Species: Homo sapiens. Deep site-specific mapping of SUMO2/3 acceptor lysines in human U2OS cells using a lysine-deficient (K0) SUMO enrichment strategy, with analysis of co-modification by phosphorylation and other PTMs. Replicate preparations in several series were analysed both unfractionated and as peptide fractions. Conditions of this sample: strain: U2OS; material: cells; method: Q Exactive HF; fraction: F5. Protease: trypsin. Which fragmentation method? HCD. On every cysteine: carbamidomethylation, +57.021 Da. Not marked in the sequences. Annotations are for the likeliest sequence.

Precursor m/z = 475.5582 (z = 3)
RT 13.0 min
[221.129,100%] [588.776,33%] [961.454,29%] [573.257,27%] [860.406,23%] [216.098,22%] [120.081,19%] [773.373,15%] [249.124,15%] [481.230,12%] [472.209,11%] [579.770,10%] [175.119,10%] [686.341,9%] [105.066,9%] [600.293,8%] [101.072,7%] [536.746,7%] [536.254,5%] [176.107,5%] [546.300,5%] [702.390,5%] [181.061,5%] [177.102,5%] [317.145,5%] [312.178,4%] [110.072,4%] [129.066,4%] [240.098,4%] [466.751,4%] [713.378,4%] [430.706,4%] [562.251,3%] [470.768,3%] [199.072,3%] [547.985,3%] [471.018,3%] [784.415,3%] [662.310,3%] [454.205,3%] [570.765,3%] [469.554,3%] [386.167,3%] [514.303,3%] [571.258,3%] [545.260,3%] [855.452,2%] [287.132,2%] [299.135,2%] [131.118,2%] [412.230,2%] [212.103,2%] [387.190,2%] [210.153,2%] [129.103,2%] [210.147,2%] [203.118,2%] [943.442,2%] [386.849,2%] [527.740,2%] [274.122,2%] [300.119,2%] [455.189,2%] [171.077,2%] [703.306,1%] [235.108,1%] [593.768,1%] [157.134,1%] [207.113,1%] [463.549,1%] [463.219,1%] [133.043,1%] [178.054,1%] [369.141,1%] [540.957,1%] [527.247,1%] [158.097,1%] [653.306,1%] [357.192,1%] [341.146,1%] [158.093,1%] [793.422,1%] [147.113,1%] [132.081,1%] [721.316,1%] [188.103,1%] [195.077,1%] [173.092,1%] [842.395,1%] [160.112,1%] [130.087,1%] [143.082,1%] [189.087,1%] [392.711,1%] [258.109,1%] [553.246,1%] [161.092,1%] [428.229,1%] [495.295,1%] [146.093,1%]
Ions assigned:
imm. Q	101.072
imm. H	110.072
imm. F	120.081
imm. C(cam)	133.043
y1-17	158.093
internal-TS-28	161.092
internal-TS-18	171.077
y1	175.119
internal-SQ-28	188.103
internal-TS	189.087
internal-FS-28	207.113
internal-SQ	216.098
a2	221.129
internal-FS	235.108
b2	249.124
y4(2+)	287.132
internal-SQT-18	299.135
y2	312.178
internal-SQT	317.145
y6(2+)	387.190
y7(2+)	430.706
prec-18(3+)	469.554
y3	472.209
y8(2+)	481.230
y9-18(2+)	536.254
y9-17(2+)	536.746
y9(2+)	545.260
y4	573.257
y10-18(2+)	579.770
y10(2+)	588.776
y11-18(2+)	653.306
y11(2+)	662.310
y5	686.341
b7-18	721.316
y6	773.373
y7-18	842.395
y7	860.406
y8-18	943.442
y8	961.454
Sequence: TFSQTSSLTCHR, probability 0.99
Molecular formula: C58H93N19O21S; Theoretical neutral mass: 1423.6514 Da; Bond coverage: 11 of 11